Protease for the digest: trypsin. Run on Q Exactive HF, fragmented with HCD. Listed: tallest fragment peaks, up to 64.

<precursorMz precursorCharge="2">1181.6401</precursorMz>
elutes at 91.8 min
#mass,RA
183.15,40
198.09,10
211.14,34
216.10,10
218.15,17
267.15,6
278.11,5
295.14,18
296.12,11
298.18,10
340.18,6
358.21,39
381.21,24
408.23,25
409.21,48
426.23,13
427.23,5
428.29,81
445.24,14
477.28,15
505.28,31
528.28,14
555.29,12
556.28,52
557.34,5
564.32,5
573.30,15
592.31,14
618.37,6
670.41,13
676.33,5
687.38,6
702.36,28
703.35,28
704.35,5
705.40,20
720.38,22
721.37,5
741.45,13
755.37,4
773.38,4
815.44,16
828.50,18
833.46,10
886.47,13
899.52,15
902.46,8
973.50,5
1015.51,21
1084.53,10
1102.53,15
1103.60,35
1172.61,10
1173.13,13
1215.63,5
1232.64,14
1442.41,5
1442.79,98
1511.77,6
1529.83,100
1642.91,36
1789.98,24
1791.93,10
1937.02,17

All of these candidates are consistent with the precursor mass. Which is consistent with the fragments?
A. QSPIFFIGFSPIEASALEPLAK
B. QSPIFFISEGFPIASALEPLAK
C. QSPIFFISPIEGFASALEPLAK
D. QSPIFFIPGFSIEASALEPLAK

Result: C, QSPIFFISPIEGFASALEPLAK. Per candidate, the matched b and y ions number 16 for A, 17 for B, 19 for C and 16 for D.

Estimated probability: 99%
Fragment assignments:
1529.83 → y15
1442.79 → y14
428.29 → y4
556.28 → b5-NH3
409.21 → b4-NH3
183.15 → PI-CO internal
358.21 → PIF internal
1642.91 → y16
1103.60 → y11
211.14 → PI internal
505.28 → PIFF internal
703.35 → b6-NH3
702.36 → b6-H2O
408.23 → b4-H2O
1789.98 → y17
720.38 → b6
705.40 → PIFFIS internal
828.50 → y8
295.14 → b3-H2O
1937.02 → y18
218.15 → y2
815.44 → b7-H2O
573.30 → b5
899.52 → y9
1232.64 → y12
445.24 → SPIF internal
670.41 → y6
886.47 → y17-H2O++
1173.13 → parent-NH3++
741.45 → y7
426.23 → b4
555.29 → b5-H2O
296.12 → b3-NH3
216.10 → b2
833.46 → b7
198.09 → b2-H2O
298.18 → SPI internal
618.37 → PIFFI internal
340.18 → PIE internal
1215.63 → y12-NH3
557.34 → y5